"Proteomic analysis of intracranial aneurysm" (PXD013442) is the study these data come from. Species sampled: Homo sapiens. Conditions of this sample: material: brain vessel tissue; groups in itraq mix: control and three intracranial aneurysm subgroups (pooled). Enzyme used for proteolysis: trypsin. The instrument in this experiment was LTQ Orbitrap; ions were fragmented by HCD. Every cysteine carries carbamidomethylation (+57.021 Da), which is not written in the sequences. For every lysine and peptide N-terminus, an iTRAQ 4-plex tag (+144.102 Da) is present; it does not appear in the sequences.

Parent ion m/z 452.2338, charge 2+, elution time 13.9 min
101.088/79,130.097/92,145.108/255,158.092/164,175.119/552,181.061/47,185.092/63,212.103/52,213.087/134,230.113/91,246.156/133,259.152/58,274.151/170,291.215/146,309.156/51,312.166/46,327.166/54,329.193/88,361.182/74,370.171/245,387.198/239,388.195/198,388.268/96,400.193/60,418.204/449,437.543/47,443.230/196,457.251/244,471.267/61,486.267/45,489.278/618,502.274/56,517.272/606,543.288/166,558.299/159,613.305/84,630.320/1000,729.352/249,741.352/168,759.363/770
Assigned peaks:
| m/z | ion |
|---|---|
| 175.119 | y1 +R |
| 387.198 | y3 +PD |
| 486.267 | y4 +V |
| 543.288 | y5 +G |
| 630.320 | y6 +S |
| 274.151 | b1 +E |
| 361.182 | b2 +S |
| 418.204 | b3 +G |
| 517.272 | b4 +V |
| 729.352 | b6 +PD |
| 158.092 | y1-NH3 |
| 370.171 | y3-NH3 |
| 400.193 | b3-H2O |
| 246.156 | a1 |
| 489.278 | a4 |
| 443.230 | prec-H2O²⁺ |
| 185.092 | int. PD-CO |
| 213.087 | int. PD |
| 145.108 | cleaved tag |
Possible sequences:
#1 ESGVPDR - 99%
Calculated mass: 902.4579 Da
Cleavages seen: 5 of 6
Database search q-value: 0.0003
Source protein: Immunoglobulin kappa variable 4-1 (IGKV4-1, P06312)
Location: 81-87
Protein's organism: Homo sapiens
Order taken from the database: P5-D6